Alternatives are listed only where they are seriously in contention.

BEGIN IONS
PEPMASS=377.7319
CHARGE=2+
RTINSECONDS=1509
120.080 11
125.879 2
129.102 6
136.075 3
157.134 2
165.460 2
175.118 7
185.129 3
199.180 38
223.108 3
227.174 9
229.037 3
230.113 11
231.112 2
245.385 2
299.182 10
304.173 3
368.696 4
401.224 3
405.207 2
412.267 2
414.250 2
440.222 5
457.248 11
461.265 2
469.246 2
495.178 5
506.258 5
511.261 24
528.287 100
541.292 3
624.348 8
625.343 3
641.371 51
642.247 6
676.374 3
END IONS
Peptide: LLAPQGR
Assignment confidence: 0.95
Other contenders: n/a
PTMs: none | Error: -0.6 ppm | Bond coverage: 4 of 6 | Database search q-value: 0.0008 | Organism: Homo sapiens | Neutral mass: 753.449 Da | Stretches of unproven order: P4-G6
Ions assigned: 157.134 int. LA-CO, 175.118 y1, 185.129 int. LA, 199.180 a2, 227.174 b2, 440.222 y4-NH3, 457.248 y4, 511.261 y5-NH3, 528.287 y5, 624.348 y6-NH3, 641.371 y6

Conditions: The sample is from Homo sapiens. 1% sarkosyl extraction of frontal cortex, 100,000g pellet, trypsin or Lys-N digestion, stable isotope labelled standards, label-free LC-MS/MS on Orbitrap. Sample details: material: frontal cortex; clinical group: Alzheimer's disease. Protease used: trypsin. Instrument: Orbitrap Eclipse (fragmentation by HCD).